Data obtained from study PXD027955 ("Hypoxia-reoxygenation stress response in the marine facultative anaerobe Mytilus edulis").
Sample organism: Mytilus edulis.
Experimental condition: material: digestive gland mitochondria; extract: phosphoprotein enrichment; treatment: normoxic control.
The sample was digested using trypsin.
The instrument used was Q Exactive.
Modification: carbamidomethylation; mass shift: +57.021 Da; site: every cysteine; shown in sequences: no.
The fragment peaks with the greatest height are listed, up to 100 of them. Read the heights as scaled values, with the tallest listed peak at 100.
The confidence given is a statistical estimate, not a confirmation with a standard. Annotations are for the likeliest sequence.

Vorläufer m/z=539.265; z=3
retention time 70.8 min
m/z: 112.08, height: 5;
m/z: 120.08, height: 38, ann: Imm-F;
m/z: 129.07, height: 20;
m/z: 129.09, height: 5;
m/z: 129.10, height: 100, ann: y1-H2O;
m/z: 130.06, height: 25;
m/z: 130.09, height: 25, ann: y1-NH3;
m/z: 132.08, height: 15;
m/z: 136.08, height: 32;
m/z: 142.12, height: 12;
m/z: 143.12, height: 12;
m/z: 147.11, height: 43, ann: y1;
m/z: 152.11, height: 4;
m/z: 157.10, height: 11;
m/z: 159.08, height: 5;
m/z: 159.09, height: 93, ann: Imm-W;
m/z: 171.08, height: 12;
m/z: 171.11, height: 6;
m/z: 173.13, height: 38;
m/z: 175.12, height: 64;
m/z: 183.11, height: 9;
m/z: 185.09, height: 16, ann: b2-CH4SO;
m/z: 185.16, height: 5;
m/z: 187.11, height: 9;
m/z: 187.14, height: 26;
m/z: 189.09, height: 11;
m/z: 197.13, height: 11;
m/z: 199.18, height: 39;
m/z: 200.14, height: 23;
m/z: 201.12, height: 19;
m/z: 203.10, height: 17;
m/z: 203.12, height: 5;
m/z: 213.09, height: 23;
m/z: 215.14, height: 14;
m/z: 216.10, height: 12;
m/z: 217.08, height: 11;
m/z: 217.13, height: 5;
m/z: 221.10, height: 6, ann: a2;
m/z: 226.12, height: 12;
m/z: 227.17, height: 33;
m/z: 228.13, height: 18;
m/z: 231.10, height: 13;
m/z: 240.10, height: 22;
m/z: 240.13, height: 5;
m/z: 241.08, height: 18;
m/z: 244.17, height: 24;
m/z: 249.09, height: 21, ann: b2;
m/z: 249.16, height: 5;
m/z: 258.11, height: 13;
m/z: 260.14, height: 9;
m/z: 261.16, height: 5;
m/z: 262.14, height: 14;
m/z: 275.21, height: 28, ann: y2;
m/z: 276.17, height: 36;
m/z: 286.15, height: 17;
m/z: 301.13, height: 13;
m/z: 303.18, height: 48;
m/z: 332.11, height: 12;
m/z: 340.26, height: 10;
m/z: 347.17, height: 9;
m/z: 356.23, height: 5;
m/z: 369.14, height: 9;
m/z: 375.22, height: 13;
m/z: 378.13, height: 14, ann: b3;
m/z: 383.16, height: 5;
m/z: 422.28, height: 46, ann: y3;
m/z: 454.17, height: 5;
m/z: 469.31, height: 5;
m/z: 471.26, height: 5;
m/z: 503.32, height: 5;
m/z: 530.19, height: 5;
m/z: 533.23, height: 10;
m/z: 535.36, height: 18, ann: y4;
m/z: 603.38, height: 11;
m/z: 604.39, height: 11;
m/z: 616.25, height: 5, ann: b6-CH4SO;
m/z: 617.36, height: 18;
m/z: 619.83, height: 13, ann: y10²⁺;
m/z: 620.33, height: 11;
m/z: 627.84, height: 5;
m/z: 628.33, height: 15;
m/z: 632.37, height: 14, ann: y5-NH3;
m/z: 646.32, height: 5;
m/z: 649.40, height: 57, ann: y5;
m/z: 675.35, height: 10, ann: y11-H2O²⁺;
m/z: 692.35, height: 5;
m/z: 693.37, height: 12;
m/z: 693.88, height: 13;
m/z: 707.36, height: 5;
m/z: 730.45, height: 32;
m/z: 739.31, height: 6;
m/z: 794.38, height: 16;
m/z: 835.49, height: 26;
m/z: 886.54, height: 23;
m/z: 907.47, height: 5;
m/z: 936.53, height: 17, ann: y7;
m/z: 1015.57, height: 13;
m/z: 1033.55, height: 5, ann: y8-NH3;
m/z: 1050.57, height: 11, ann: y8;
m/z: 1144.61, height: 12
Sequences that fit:
1) M[+15.9949]TESTNTWNIFKK [secure, 99%]
Chemical formula: C71H110N18O23S; Theoretical neutral mass: 1614.7712 Da; Share of listed intensity explained: 34%; Species: Mytilus edulis; Observed mass: 1614.773 Da; Order not shown by the fragments: M1-T2, S4-T5, T7-W8